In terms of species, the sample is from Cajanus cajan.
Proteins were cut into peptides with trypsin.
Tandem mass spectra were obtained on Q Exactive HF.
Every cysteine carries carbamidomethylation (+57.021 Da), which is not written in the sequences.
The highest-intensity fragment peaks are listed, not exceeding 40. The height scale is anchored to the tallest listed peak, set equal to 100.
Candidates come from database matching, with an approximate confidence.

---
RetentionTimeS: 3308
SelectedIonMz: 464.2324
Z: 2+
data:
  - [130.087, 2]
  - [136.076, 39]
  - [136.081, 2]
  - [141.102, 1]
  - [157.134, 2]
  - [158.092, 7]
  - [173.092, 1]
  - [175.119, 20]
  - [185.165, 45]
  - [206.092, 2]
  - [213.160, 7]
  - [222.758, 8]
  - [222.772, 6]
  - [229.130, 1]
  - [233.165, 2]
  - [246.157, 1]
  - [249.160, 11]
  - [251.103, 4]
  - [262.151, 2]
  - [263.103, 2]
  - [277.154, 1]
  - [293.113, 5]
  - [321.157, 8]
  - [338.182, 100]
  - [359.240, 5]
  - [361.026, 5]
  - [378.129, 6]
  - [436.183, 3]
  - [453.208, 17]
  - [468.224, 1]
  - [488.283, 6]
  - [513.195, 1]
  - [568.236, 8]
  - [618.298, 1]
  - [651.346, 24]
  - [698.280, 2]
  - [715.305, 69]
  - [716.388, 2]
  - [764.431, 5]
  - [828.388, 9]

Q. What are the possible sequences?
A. VIFDDYR - 99%

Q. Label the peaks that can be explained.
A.
  338.182 y(2)
  715.305 y(5)
  185.165 a(2)
  136.076 Imm-Y
  175.119 y(1)
  453.208 y(3)
  828.388 y(6)
  568.236 y(4)
  321.157 y(2)-NH3
  158.092 y(1)-NH3
  213.160 b(2)
  378.129 int. FDD
  436.183 y(3)-NH3
  698.280 y(5)-NH3
  263.103 int. FD

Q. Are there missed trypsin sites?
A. None were missed.

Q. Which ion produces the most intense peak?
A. The signal at m/z 338.182 is annotated y(2): the last 2 residues (YR), charge 1+.

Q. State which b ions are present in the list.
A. b2.

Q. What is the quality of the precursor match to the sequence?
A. m/z calculated: 464.2322. Resulting error: +0.5 ppm.